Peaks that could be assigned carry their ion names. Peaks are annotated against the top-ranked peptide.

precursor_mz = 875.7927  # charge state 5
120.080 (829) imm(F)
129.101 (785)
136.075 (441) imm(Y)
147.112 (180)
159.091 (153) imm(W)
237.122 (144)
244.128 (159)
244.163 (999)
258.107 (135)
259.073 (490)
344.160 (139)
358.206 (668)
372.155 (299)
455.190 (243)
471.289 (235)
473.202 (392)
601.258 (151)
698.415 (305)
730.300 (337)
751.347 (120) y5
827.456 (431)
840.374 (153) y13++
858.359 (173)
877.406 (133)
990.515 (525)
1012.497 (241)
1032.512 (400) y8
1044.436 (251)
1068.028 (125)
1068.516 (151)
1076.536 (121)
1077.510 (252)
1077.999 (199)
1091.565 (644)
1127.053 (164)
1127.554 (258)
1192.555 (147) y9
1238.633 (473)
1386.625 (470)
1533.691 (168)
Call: DSEGNPTMKPHWEISQQEADAC(+57.02)LAATEWC(+57.02)PAIHEYFR
Probability: 60%
Other contenders: none

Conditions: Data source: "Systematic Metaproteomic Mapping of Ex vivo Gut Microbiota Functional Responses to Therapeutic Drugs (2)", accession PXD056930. Experimental condition: organism: human gut metagenome; material: feces (ex vivo cultured gut microbiota). The protein sample was treated with trypsin for digestion. Data were collected with HCD fragmentation on Orbitrap Exploris 480.